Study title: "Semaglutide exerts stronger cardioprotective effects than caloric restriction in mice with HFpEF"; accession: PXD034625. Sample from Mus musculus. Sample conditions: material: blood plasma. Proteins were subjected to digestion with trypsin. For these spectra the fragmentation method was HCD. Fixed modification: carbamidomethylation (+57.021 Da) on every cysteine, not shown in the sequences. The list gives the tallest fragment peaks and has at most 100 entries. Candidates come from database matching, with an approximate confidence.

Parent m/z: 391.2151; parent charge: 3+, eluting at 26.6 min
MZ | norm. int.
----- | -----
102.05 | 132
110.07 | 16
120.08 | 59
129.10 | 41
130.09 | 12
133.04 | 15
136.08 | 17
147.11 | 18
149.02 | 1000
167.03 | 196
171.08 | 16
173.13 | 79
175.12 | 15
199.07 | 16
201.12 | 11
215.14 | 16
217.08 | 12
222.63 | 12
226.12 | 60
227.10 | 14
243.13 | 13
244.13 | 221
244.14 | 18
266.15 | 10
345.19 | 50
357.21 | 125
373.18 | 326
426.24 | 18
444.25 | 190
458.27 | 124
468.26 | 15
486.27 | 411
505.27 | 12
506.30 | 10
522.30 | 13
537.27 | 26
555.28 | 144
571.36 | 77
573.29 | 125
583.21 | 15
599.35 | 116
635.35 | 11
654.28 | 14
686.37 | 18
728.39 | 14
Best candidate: RSELLESLN(-nh3)K
How sure: 75%
Fragment assignments: 486.27 = b4 | 373.18 = b3 | 244.13 = y2 | 444.25 = y4 | 555.28 = y5-H2O | 102.05 = E immonium | 573.29 = y5 | 357.21 = y3 | 458.27 = a4 | 599.35 = b5 | 173.13 = internal SL-CO | 571.36 = a5 | 226.12 = y2-H2O | 345.19 = a3 | 129.10 = y1-H2O | 686.37 = y6 | 244.14 = b2 | 147.11 = y1 | 426.24 = y4-H2O | 199.07 = internal SE-H2O | 215.14 = internal EL-CO | 468.26 = b4-H2O | 227.10 = y2-NH3 | 728.39 = b6 | 243.13 = internal EL | 130.09 = y1-NH3 | 222.63 = y4 2+ | 217.08 = internal SE | 201.12 = internal SL